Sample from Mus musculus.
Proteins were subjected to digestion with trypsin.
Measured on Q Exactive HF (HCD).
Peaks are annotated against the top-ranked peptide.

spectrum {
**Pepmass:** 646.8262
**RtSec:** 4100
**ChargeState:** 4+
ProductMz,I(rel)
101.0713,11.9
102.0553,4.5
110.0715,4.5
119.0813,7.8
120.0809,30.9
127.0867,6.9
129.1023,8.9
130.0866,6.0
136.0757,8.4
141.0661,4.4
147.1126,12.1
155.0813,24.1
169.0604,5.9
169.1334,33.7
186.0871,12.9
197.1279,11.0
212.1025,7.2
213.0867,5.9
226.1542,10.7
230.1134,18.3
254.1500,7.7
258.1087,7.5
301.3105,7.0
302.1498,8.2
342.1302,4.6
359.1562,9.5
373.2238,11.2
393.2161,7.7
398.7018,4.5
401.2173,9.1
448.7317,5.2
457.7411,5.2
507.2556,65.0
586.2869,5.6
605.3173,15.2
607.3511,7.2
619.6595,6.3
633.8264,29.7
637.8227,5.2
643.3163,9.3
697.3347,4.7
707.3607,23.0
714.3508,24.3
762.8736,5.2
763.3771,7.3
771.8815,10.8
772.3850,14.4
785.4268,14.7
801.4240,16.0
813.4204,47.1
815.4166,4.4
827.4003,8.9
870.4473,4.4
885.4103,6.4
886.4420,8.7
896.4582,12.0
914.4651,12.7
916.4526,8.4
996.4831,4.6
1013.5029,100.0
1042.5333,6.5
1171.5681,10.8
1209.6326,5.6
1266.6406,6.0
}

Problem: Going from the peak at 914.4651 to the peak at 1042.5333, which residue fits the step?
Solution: Taking the difference yields 128.0682, in agreement with glutamine (Q), residue mass 128.0586.

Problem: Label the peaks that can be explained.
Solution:
mz,ion
1013.5029,y8
507.2556,y8^2
813.4204,b8
169.1334,PV-CO internal
120.0809,F immonium
633.8264,y11^2
714.3508,b7
155.0813,GP internal
707.3607,y12^2
230.1134,TQ internal
801.4240,y6
605.3173,y10^2
785.4268,a8
772.3850,y13^2 M+1
186.0871,b2
914.4651,b9
147.1126,y1
896.4582,b9-H2O
101.0713,Q immonium
197.1279,PV internal
771.8815,y13^2
1171.5681,b11
359.1562,TQE internal
643.3163,b6
401.2173,y6^2
827.4003,y14-NH3^2
129.1023,y1-H2O
886.4420,y15^2
136.0757,Y immonium
916.4526,y7
302.1498,FGP internal
254.1500,GPV internal
258.1087,QE internal
763.3771,y13-NH3^2
212.1025,TQ-H2O internal
127.0867,GP-CO internal
1042.5333,b10
130.0866,y1-NH3
1266.6406,y11
213.0867,PD internal
169.0604,b2-NH3
1209.6326,y10
586.2869,b11^2
457.7411,b9^2
448.7317,b9-H2O^2
762.8736,y13-H2O^2
996.4831,y8-NH3
398.7018,b8-NH3^2
102.0553,E immonium

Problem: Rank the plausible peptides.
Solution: ANSVRN(deam)AVTQEFGPVPDTARYYK
Estimated probability: 95%

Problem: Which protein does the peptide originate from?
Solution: Aconitate hydratase, mitochondrial (Aco2, Q99KI0), residues 629 to 651.

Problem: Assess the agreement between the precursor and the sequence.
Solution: Theory gives m/z 646.8252; the error is then +1.5 ppm.

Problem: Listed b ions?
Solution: b2, b6, b7, b8, b9, b10 and b11.

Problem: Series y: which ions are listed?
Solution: y1, y6, y7, y8, y10, y11, y12, y13 and y15.